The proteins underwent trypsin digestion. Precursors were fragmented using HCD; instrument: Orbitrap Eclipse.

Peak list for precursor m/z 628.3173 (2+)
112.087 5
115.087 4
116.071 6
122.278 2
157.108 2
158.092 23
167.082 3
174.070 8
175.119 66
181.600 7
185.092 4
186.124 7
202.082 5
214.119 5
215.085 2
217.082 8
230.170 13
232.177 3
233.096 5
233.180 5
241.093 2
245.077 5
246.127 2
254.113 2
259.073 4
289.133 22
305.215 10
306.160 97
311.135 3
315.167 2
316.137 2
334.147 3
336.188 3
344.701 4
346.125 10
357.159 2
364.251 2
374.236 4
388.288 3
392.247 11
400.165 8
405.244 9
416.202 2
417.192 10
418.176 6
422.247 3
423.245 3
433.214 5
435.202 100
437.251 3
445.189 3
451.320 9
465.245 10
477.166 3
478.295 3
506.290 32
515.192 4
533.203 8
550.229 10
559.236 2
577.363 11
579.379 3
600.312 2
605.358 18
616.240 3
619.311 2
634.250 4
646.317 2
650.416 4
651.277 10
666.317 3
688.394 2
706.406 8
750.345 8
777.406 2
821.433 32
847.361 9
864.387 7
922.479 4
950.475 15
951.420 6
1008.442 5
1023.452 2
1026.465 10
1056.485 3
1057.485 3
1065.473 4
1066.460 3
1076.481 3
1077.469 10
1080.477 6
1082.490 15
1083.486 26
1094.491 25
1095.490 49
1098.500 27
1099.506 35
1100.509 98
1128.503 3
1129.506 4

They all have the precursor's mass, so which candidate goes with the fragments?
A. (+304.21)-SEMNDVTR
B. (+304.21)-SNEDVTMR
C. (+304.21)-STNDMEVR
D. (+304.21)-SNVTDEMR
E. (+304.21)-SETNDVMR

D fits best. The b and y ion matches total 3 for A, 7 for B, 3 for C, 13 for D and 5 for E.

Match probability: 99%
Annotated peaks: 112.09 immonium R-NH3, 157.11 y1-H2O, 158.09 y1-NH3, 175.12 y1, 186.12 int. NV-CO, 214.12 int. NV, 217.08 int. TD, 245.08 int. DE, 289.13 y2-NH3, 305.22 whole tag, 306.16 y2, 315.17 int. NVT, 346.13 int. TDE, 364.25 a1, 392.25 b1, 417.19 y3-H2O, 418.18 y3-NH3, 435.20 y3, 477.17 int. TDEM, 478.30 a2, 506.29 b2, 533.20 y4-NH3, 550.23 y4, 577.36 a3, 605.36 b3, 619.31 precursor-H2O++, 634.25 y5-NH3, 651.28 y5, 688.39 b4-H2O, 706.41 b4, 750.35 y6, 821.43 b5, 847.36 y7-NH3, 864.39 y7, 922.48 a6, 950.48 b6